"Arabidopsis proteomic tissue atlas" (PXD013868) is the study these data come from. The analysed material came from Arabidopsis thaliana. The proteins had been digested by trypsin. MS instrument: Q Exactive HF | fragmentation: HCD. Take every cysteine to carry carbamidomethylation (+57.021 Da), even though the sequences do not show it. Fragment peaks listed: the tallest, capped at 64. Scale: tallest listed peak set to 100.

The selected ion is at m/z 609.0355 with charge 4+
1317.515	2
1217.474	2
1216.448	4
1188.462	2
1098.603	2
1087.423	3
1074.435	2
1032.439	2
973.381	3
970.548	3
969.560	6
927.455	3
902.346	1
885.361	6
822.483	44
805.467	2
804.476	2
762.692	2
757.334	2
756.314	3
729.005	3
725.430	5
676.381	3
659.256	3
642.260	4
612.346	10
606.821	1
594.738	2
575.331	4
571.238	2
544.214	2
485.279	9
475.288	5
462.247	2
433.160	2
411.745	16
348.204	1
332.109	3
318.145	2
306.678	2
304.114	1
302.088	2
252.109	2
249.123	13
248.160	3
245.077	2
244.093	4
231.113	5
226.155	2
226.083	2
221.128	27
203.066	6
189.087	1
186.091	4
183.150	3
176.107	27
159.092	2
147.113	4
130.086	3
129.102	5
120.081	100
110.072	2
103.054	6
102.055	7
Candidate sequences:
1. FTSDEPKDDDANEFPIHNLTK (prob. 0.99)
Modified residues: none | Monoisotopic mass: 2432.1132 Da | Error: -0.1 ppm | Cleavages seen: 12 of 20 | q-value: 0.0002
Ion assignments: Imm-E = 102.06; Imm-H = 110.07; Imm-F = 120.08; y1-H2O = 129.10; y1-NH3 = 130.09; y1 = 147.11; int(TS) = 189.09; int(SD) = 203.07; a2 = 221.13; int(NE-H2O) = 226.08; int(PK) = 226.16; b2-H2O = 231.11; int(NE) = 244.09; int(DE) = 245.08; y2 = 248.16; b2 = 249.12; int(HN) = 252.11; int(TSD) = 304.11; y5 2+ = 306.68; b3-H2O = 318.15; int(SDE) = 332.11; int(PIH) = 348.20; y7 2+ = 411.75; int(TSDE) = 433.16; int(PIHN) = 462.25; y4 = 475.29; y8 2+ = 485.28; int(PKDDD) = 571.24; int(PIHNL) = 575.33; y10 2+ = 606.82; y5 = 612.35; int(PIHNLT) = 676.38; y6 = 725.43; y19 3+ = 729.01; y20 3+ = 762.69; y7-H2O = 804.48; y7 = 822.48; y16 2+ = 927.46; y8 = 969.56; y9 = 1098.60; b12-H2O = 1317.52